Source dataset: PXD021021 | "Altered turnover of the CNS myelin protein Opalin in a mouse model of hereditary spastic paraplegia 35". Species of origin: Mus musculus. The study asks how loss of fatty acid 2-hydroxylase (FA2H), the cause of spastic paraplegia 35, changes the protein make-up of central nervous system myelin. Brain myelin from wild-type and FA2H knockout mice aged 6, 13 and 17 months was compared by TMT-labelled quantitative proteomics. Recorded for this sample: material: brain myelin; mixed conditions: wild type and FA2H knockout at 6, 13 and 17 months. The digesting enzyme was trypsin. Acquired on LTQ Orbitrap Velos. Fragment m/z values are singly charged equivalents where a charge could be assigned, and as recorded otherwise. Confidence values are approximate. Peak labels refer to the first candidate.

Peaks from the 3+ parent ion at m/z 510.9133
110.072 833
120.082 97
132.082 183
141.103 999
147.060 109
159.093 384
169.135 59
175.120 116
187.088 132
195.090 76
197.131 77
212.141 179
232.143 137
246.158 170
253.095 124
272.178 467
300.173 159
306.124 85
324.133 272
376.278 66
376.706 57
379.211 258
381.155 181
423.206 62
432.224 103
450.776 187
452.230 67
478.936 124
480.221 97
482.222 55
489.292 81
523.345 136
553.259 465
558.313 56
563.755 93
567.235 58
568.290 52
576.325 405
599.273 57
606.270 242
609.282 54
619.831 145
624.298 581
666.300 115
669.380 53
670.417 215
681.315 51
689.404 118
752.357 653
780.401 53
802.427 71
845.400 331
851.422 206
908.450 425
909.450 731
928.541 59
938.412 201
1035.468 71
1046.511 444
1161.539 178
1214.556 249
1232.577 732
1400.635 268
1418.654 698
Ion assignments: Imm-H 110.072, y6+ 752.357, y5+ 624.298, a2+ 272.178, y4+ 553.259, y8+ 908.450, Imm-W 159.093, internal-ADH 324.133, y12-NH3+ 1400.635, y3+ 379.211, y11-NH3+ 1214.556, y7+ 851.422, internal-ADHG 381.155, b2+ 300.173, y2+ 232.143, y1+ 175.120, Imm-F 120.082
ID: LWADHGVQAC[Propionamide]FGR (confidence 99%)
Formula: C68H99N21O18S; Mass error: -1.1 ppm; Matched intensity: 40%; Bond coverage: 9 of 12; From protein: Guanine nucleotide-binding protein G(i) subunit alpha-2 (Gnai2, P08752); Residues: 131-143; Organism: Mus musculus; Order taken from the database: L1-W2, A3-H5